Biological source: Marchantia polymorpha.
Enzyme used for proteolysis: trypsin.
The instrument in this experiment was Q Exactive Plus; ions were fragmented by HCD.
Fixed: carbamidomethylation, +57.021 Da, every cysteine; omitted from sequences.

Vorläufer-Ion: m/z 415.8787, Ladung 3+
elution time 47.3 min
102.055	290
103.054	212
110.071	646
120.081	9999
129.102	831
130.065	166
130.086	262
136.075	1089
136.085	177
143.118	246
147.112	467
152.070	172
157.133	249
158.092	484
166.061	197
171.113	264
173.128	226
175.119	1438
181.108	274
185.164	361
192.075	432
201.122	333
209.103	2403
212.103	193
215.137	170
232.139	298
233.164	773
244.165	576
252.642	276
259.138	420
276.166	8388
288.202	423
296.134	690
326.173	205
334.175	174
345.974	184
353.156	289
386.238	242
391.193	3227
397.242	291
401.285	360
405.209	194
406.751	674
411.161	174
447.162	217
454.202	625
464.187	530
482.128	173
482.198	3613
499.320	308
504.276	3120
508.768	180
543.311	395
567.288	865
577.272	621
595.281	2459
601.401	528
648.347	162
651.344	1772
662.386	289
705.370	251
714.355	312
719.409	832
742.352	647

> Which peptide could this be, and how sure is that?
AHSGEIFLDTR
ID confidence: secure, 99%

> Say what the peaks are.
mz,ion
102.06,imm. E
110.07,imm. H
120.08,imm. F
158.09,y1-NH3
175.12,y1
181.11,a2
209.10,b2
252.64,y4^2+
259.14,y2-NH3
276.17,y2
296.13,b3
326.17,y5^2+
353.16,b4
391.19,y3
411.16,int. HSGE
454.20,a5
464.19,b5-H2O
482.20,b5
504.28,y4
567.29,a6
577.27,b6-H2O
595.28,b6
651.34,y5
714.36,a7
742.35,b7

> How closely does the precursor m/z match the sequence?
Using the theoretical m/z of 415.8789, one obtains an error of -0.5 ppm.